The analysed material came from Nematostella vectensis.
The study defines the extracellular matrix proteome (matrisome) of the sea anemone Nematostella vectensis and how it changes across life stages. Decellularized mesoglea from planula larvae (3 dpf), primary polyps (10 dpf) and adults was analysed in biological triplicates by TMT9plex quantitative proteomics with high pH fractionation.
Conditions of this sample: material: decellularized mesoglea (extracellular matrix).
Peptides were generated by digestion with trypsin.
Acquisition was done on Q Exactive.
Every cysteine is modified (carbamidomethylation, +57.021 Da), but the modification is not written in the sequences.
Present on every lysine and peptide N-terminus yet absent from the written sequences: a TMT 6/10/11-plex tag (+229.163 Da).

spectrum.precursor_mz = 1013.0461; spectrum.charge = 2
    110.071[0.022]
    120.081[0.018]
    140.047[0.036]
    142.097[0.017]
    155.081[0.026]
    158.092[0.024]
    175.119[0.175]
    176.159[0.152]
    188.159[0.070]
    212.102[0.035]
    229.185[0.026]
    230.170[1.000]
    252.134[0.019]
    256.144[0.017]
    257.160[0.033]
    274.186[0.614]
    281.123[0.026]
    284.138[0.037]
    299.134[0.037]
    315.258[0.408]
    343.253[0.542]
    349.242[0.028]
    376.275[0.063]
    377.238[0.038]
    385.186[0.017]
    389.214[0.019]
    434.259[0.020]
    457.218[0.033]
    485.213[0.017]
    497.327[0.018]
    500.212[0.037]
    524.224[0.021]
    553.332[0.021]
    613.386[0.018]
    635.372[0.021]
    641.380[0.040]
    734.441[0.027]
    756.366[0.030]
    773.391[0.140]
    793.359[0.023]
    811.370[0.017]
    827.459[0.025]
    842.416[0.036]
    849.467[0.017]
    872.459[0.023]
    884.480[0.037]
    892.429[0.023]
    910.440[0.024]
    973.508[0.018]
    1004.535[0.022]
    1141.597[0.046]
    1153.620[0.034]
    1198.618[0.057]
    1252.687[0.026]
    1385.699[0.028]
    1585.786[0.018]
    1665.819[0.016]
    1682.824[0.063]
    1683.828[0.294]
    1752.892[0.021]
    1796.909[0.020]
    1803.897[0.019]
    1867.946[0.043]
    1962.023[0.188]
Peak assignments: y1 = 175.119, y2 = 274.186, y3 = 389.214, y6 = 773.391, y7 = 872.459, y8 = 973.508, y10 = 1141.597, y11 = 1198.618, y16 = 1682.824, b1 = 343.253, b3 = 497.327, b5 = 641.380, b6 = 827.459, b7 = 884.480, b10 = 1153.620, b11 = 1252.687, y1-NH3 = 158.092, y2-NH3 = 257.160, y6-NH3 = 756.366, a1 = 315.258, a5 = 613.386, prec-NH3^2+ = 1004.535, int. PG = 155.081, int. PGG = 212.102, int. PW-CO = 256.144, int. PW = 284.138, int. PGGS = 299.134, int. PWT = 385.186, int. PGGSW = 485.213, int. PWTD = 500.212, cleaved tag = 230.170
Likeliest peptide: LPGGSWGPATVPWTDVR
Estimated probability: 99%
Modifications: only the fixed ones
Molecular formula: C91[13C]4H142N23[15N]O25
Precursor error: +4.6 ppm
Intensity explained: 72%
Backbone bonds with an ion: 11 of 16
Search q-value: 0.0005
Protein: C2 domain-containing protein (NEMVEDRAFT_v1g50268, A7SHC0)
Location: 748-764
Neutral mass: 2024.078 Da
Residues the ladder does not order: P2-G3, G4-S5, P8-A9, P12-T14